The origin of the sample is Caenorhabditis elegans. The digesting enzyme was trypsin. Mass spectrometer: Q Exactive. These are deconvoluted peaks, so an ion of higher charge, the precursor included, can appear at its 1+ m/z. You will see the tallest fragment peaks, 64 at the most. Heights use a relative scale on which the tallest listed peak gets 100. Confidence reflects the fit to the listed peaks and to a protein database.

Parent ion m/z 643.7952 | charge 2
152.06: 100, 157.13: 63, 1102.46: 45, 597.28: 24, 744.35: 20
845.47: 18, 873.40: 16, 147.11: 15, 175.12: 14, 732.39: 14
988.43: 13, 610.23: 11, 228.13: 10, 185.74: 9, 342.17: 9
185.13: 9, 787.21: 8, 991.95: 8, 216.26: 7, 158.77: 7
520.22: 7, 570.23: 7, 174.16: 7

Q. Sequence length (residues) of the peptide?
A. The peptide is 10 residues long.

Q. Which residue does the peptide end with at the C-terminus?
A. Arginine, symbol R.

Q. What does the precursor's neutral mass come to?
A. In daltons, 1285.576, from (m/z − 1.00728) × 2.

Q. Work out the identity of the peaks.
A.
157.13 a2
1102.46 y8
597.28 y4
744.35 y5
873.40 y6
175.12 y1
988.43 y7
228.13 internal-LN
185.13 b2

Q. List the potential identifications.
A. ALNDEFQMYR
Chance of being right: 99%

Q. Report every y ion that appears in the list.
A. y1, y4, y5, y6, y7 and y8.

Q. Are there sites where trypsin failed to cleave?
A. Count: 0.

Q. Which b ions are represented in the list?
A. b2.